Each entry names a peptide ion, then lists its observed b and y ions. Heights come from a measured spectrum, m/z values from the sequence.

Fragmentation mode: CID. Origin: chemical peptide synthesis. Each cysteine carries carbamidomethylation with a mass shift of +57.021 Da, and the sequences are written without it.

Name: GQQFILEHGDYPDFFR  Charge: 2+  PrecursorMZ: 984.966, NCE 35
BEGIN PEAKS
peak 314.146 I=2 <b3>
peak 322.187 I=1 <y2>
peak 461.214 I=7 <b4>
peak 469.256 I=29 <y3>
peak 477.246 I=1 <b8^2>
peak 508.727 I=1 <y8^2>
peak 574.298 I=7 <b5>
peak 577.257 I=2 <y9^2>
peak 584.283 I=3 <y4>
peak 641.778 I=1 <y10^2>
peak 644.801 I=1 <b11^2>
peak 681.336 I=34 <y5>
peak 687.382 I=5 <b6>
peak 693.328 I=1 <b12^2>
peak 698.320 I=2 <y11^2>
peak 754.862 I=6 <y12^2>
peak 816.425 I=9 <b7>
peak 824.376 I=1 <b14^2>
peak 828.396 I=13 <y13^2>
peak 844.399 I=100 <y6>
peak 897.910 I=1 <b15^2>
peak 953.484 I=34 <b8>
peak 956.455 I=1 <y15^2>
peak 959.426 I=10 <y7>
peak 1010.505 I=8 <b9>
peak 1016.447 I=53 <y8>
peak 1125.532 I=63 <b10>
peak 1153.506 I=69 <y9>
peak 1282.549 I=41 <y10>
peak 1288.596 I=29 <b11>
peak 1385.648 I=1 <b12>
peak 1395.633 I=45 <y11>
peak 1500.675 I=27 <b13>
peak 1508.717 I=11 <y12>
peak 1647.744 I=3 <b14>
peak 1655.785 I=6 <y13>
peak 1794.812 I=4 <b15>
END PEAKS

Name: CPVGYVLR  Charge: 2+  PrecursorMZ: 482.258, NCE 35
BEGIN PEAKS
peak 175.119 I=8 <y1>
peak 258.091 I=13 <b2>
peak 288.203 I=13 <y2>
peak 304.182 I=1 <y5^2>
peak 353.716 I=7 <y6^2>
peak 357.159 I=60 <b3>
peak 387.271 I=33 <y3>
peak 402.242 I=28 <y7^2>
peak 414.181 I=7 <b4>
peak 550.335 I=22 <y4>
peak 577.244 I=4 <b5>
peak 607.356 I=100 <y5>
peak 676.312 I=4 <b6>
peak 706.425 I=45 <y6>
peak 789.396 I=6 <b7>
peak 803.477 I=6 <y7>
END PEAKS

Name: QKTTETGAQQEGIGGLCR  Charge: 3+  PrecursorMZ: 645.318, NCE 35
BEGIN PEAKS
peak 224.620 I=1 <y3^2>
peak 230.132 I=5 <b4^2>
peak 253.131 I=2 <y4^2>
peak 257.161 I=2 <b2>
peak 281.642 I=3 <y5^2>
peak 335.150 I=7 <y2>
peak 338.184 I=3 <y6^2>
peak 345.177 I=2 <b6^2>
peak 358.208 I=3 <b3>
peak 366.695 I=4 <y7^2>
peak 409.206 I=2 <b8^2>
peak 431.216 I=6 <y8^2>
peak 448.234 I=6 <y3>
peak 459.256 I=6 <b4>
peak 473.235 I=4 <b9^2>
peak 495.245 I=13 <y9^2>
peak 505.255 I=40 <y4>
peak 537.265 I=4 <b10^2>
peak 559.275 I=14 <y10^2>
peak 562.277 I=100 <y5>
peak 588.299 I=14 <b5>
peak 594.793 I=5 <y11^2>
peak 623.304 I=25 <y12^2>
peak 630.297 I=18 <b12^2>
peak 673.828 I=12 <y13^2>
peak 675.361 I=17 <y6>
peak 686.839 I=31 <b13^2>
peak 689.346 I=5 <b6>
peak 715.350 I=8 <b14^2>
peak 732.382 I=71 <y7>
peak 738.349 I=2 <y14^2>
peak 746.368 I=3 <b7>
peak 788.873 I=11 <y15^2>
peak 800.402 I=29 <b16^2>
peak 839.397 I=13 <y16^2>
peak 861.425 I=26 <y8>
peak 880.418 I=7 <b17^2>
peak 903.444 I=3 <y17^2>
peak 945.464 I=9 <b9>
peak 989.483 I=13 <y9>
peak 1073.522 I=4 <b10>
peak 1117.542 I=3 <y10>
peak 1202.565 I=1 <b11>
peak 1245.600 I=3 <y12>
peak 1259.586 I=1 <b12>
END PEAKS

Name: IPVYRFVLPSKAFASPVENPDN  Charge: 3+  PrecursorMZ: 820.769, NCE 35
BEGIN PEAKS
peak 248.088 I=1 <y2>
peak 310.213 I=1 <b3>
peak 345.140 I=10 <y3>
peak 438.261 I=2 <b7^2>
peak 459.183 I=5 <y4>
peak 473.276 I=1 <b4>
peak 494.803 I=2 <b8^2>
peak 543.329 I=1 <b9^2>
peak 588.226 I=2 <y5>
peak 629.377 I=1 <b5>
peak 650.892 I=1 <b11^2>
peak 686.411 I=3 <b12^2>
peak 687.294 I=1 <y6>
peak 688.328 I=1 <y13^2>
peak 736.854 I=9 <y14^2>
peak 759.945 I=4 <b13^2>
peak 776.445 I=14 <b6>
peak 784.347 I=8 <y7>
peak 793.396 I=5 <y15^2>
peak 795.464 I=11 <b14^2>
peak 838.980 I=10 <b15^2>
peak 871.379 I=5 <y8>
peak 875.514 I=8 <b7>
peak 887.506 I=1 <b16^2>
peak 916.465 I=1 <y17^2>
peak 937.040 I=10 <b17^2>
peak 942.416 I=2 <y9>
peak 988.598 I=21 <b8>
peak 994.515 I=2 <y18^2>
peak 1001.562 I=35 <b18^2>
peak 1058.583 I=100 <b19^2>
peak 1076.047 I=2 <y19^2>
peak 1085.651 I=1 <b9>
peak 1089.485 I=1 <y10>
peak 1107.109 I=1 <b20^2>
peak 1125.581 I=2 <y20^2>
peak 1160.522 I=1 <y11>
peak 1164.623 I=15 <b21^2>
peak 1172.683 I=1 <b10>
peak 1174.108 I=2 <y21^2>
peak 1288.617 I=1 <y12>
peak 1300.778 I=1 <b11>
peak 1371.815 I=1 <b12>
peak 1375.649 I=1 <y13>
peak 1472.702 I=1 <y14>
peak 1518.883 I=1 <b13>
peak 1585.786 I=1 <y15>
peak 1676.952 I=1 <b15>
peak 1831.922 I=1 <y17>
END PEAKS

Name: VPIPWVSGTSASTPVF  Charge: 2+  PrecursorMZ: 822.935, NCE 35
BEGIN PEAKS
peak 265.155 I=1 <y2>
peak 310.213 I=5 <b3>
peak 362.207 I=46 <y3>
peak 407.265 I=1 <b4>
peak 463.255 I=10 <y4>
peak 550.287 I=7 <y5>
peak 593.345 I=4 <b5>
peak 621.324 I=2 <y6>
peak 692.413 I=17 <b6>
peak 708.356 I=7 <y7>
peak 779.445 I=5 <b7>
peak 809.404 I=1 <y8>
peak 836.466 I=1 <b8>
peak 866.425 I=3 <y9>
peak 937.514 I=7 <b9>
peak 953.457 I=13 <y10>
peak 1024.546 I=4 <b10>
peak 1052.526 I=4 <y11>
peak 1095.583 I=20 <b11>
peak 1182.615 I=15 <b12>
peak 1238.605 I=1 <y12>
peak 1283.663 I=100 <b13>
peak 1335.658 I=10 <y13>
peak 1380.716 I=1 <b14>
peak 1448.742 I=1 <y14>
peak 1479.784 I=1 <b15>
peak 1545.795 I=1 <y15>
END PEAKS

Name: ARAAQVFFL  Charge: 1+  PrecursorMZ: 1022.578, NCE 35
BEGIN PEAKS
peak 299.183 I=3 <b3>
peak 370.220 I=12 <b4>
peak 426.239 I=1 <y3>
peak 498.278 I=16 <b5>
peak 525.307 I=2 <y4>
peak 597.347 I=12 <b6>
peak 653.366 I=1 <y5>
peak 724.403 I=1 <y6>
peak 744.415 I=24 <b7>
peak 795.440 I=1 <y7>
peak 891.484 I=100 <b8>
peak 951.541 I=4 <y8>
END PEAKS

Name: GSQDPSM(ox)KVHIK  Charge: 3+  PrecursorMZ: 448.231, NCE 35
BEGIN PEAKS
peak 145.061 I=6 <b2>
peak 147.113 I=1 <y1>
peak 199.132 I=1 <y3^2>
peak 248.666 I=1 <y4^2>
peak 260.197 I=2 <y2>
peak 273.119 I=1 <b3>
peak 312.713 I=1 <y5^2>
peak 386.231 I=1 <y6^2>
peak 388.146 I=18 <b4>
peak 397.256 I=1 <y3>
peak 424.184 I=1 <b8^2>
peak 429.747 I=16 <y7^2>
peak 473.719 I=1 <b9^2>
peak 478.273 I=100 <y8^2>
peak 485.199 I=1 <b5>
peak 496.324 I=1 <y4>
peak 535.787 I=52 <y9^2>
peak 542.248 I=2 <b10^2>
peak 572.231 I=1 <b6>
peak 598.790 I=3 <b11^2>
peak 599.816 I=75 <y10^2>
peak 624.419 I=1 <y5>
peak 643.332 I=1 <y11^2>
peak 719.266 I=1 <b7>
peak 771.455 I=1 <y6>
peak 847.361 I=1 <b8>
peak 946.430 I=1 <b9>
peak 955.539 I=1 <y8>
END PEAKS

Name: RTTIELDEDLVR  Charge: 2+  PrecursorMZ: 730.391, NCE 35
BEGIN PEAKS
peak 258.156 I=1 <b2>
peak 274.187 I=2 <y2>
peak 357.711 I=1 <b6^2>
peak 359.204 I=1 <b3>
peak 373.688 I=1 <y6^2>
peak 387.271 I=69 <y3>
peak 415.224 I=1 <b7^2>
peak 472.288 I=4 <b4>
peak 479.746 I=1 <b8^2>
peak 494.751 I=1 <y8^2>
peak 502.298 I=21 <y4>
peak 551.293 I=1 <y9^2>
peak 593.801 I=1 <b10^2>
peak 601.330 I=22 <b5>
peak 601.817 I=22 <y10^2>
peak 631.341 I=90 <y5>
peak 643.335 I=1 <b11^2>
peak 652.341 I=1 <y11^2>
peak 714.414 I=7 <b6>
peak 746.368 I=6 <y6>
peak 829.441 I=100 <b7>
peak 859.452 I=24 <y7>
peak 958.484 I=18 <b8>
peak 988.495 I=7 <y8>
peak 1073.511 I=96 <b9>
peak 1101.579 I=5 <y9>
peak 1186.595 I=17 <b10>
peak 1202.626 I=9 <y10>
peak 1285.663 I=24 <b11>
peak 1303.674 I=17 <y11>
END PEAKS

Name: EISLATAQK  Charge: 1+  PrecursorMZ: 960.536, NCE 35
BEGIN PEAKS
peak 275.171 I=4 <y2>
peak 330.166 I=3 <b3>
peak 346.208 I=40 <y3>
peak 443.250 I=4 <b4>
peak 447.256 I=92 <y4>
peak 514.287 I=17 <b5>
peak 518.293 I=60 <y5>
peak 615.335 I=14 <b6>
peak 631.377 I=43 <y6>
peak 686.372 I=25 <b7>
peak 718.409 I=100 <y7>
peak 814.430 I=18 <b8>
peak 831.493 I=30 <y8>
END PEAKS

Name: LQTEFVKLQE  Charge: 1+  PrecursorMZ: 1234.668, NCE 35
BEGIN PEAKS
peak 389.203 I=1 <y3>
peak 472.240 I=1 <b4>
peak 517.298 I=17 <y4>
peak 616.366 I=9 <y5>
peak 619.309 I=2 <b5>
peak 718.377 I=18 <b6>
peak 763.435 I=9 <y6>
peak 846.472 I=13 <b7>
peak 892.477 I=2 <y7>
peak 959.556 I=100 <b8>
peak 993.525 I=10 <y8>
peak 1087.615 I=76 <b9>
peak 1121.584 I=1 <y9>
END PEAKS

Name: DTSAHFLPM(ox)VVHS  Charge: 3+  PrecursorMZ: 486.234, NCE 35
BEGIN PEAKS
peak 217.082 I=6 <b2>
peak 221.126 I=1 <y4^2>
peak 243.109 I=1 <y2>
peak 256.609 I=1 <b5^2>
peak 294.644 I=1 <y5^2>
peak 304.114 I=1 <b3>
peak 330.143 I=1 <b6^2>
peak 342.177 I=3 <y3>
peak 343.171 I=100 <y6^2>
peak 375.151 I=1 <b4>
peak 386.685 I=21 <b7^2>
peak 399.713 I=2 <y7^2>
peak 435.211 I=4 <b8^2>
peak 441.246 I=6 <y4>
peak 473.247 I=1 <y8^2>
peak 508.729 I=5 <b9^2>
peak 512.210 I=1 <b5>
peak 541.776 I=3 <y9^2>
peak 558.263 I=3 <b10^2>
peak 577.295 I=7 <y10^2>
peak 588.281 I=4 <y5>
peak 607.797 I=2 <b11^2>
peak 620.811 I=49 <y11^2>
peak 659.278 I=2 <b6>
peak 671.335 I=1 <y12^2>
peak 676.327 I=3 <b12^2>
peak 685.334 I=35 <y6>
peak 772.362 I=31 <b7>
peak 798.418 I=1 <y7>
peak 869.415 I=1 <b8>
peak 945.486 I=1 <y8>
peak 1016.451 I=1 <b9>
END PEAKS

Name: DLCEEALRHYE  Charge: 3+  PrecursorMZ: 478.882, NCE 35
BEGIN PEAKS
peak 148.060 I=1 <y1>
peak 224.595 I=1 <y3^2>
peak 229.118 I=7 <b2>
peak 302.646 I=1 <y4^2>
peak 311.124 I=1 <y2>
peak 359.188 I=1 <y5^2>
peak 389.149 I=2 <b3>
peak 448.183 I=1 <y3>
peak 494.232 I=1 <b8^2>
peak 518.192 I=1 <b4>
peak 562.761 I=1 <b9^2>
peak 604.284 I=100 <y4>
peak 644.293 I=1 <b10^2>
peak 647.234 I=1 <b5>
peak 660.306 I=1 <y10^2>
peak 717.368 I=1 <y5>
peak 718.271 I=1 <b6>
peak 788.405 I=1 <y6>
peak 831.355 I=1 <b7>
peak 917.448 I=1 <y7>
peak 987.456 I=1 <b8>
peak 1124.515 I=1 <b9>
END PEAKS